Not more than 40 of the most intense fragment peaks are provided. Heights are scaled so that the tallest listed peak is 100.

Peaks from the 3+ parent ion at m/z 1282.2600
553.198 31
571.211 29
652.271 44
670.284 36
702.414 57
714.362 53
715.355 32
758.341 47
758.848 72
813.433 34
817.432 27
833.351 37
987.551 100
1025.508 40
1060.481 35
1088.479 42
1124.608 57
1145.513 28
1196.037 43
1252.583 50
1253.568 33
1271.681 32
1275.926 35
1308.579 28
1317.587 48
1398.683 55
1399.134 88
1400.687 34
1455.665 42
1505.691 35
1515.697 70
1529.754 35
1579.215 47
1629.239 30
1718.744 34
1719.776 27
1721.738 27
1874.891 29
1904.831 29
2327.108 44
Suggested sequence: SGQNNSVFTLYELTNGEDTEDEEFHGLDEATLLR selected as M+1, weak / SGQN[Deamidated]NSVFTLYELTNGEDTEDEEFHGLDEATLLR, very weak / SGQNN[Deamidated]SVFTLYELTNGEDTEDEEFHGLDEATLLR, very weak / SGQ[Deamidated]NNSVFTLYELTNGEDTEDEEFHGLDEATLLR, very weak
Protein's organism: Homo sapiens
Precursor neutral mass: 3843.758 Da (M+1 peak)
Labelled peaks, taking the likeliest candidate:
| m/z | ion |
|---|---|
| 987.551 | y9 |
| 702.414 | y6 |
| 1124.608 | y10 |
| 1252.583 | y22 2+ |
| 1579.215 | y27 2+ |
| 1196.037 | y21 2+ |
| 1088.479 | y19 2+ |
| 670.284 | b7-NH3 |
| 1529.754 | y13 |
| 1505.691 | y26 2+ |
| 1275.926 | precursor-H2O 3+ |
| 1271.681 | y11 |
| 571.211 | b6-NH3 |
| 1874.891 | y16 |
| 1145.513 | y20 2+ |
| 1308.579 | y23-NH3 2+ |
| 817.432 | y7 |

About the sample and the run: Origin (species): Homo sapiens. Enzyme used for proteolysis: trypsin. These are HCD spectra.